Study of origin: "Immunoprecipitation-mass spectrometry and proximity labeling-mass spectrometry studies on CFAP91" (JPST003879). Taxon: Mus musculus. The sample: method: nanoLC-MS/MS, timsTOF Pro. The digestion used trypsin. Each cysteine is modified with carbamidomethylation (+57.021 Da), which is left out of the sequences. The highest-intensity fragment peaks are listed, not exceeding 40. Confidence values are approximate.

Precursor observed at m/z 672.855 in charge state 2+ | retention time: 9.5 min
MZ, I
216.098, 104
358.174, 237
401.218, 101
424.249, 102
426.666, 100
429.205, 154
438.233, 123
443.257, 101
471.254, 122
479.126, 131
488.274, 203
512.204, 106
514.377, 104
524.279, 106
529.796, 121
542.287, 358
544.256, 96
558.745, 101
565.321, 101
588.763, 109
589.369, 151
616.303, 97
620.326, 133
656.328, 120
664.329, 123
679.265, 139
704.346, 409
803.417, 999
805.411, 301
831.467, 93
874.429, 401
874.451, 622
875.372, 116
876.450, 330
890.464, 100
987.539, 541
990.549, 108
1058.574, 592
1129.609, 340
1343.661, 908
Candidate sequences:
1. SQAALAVNICAAR | 99%
Formula: C55H97N19O18S | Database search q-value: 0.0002 | Source protein: T-complex protein 1 subunit zeta-2 (Cct6b, Q61390) | Protein's organism: Mus musculus | Observed mass: 1343.695 Da
Annotation: b2 at 216.10, b4 at 358.17, a5 at 443.26, b5 at 471.25, b6-H2O at 524.28, y10²⁺ at 529.80, b6 at 542.29, y6 at 704.35, y7 at 803.42, y8 at 874.45, y9 at 987.54, y10 at 1058.57, y11 at 1129.61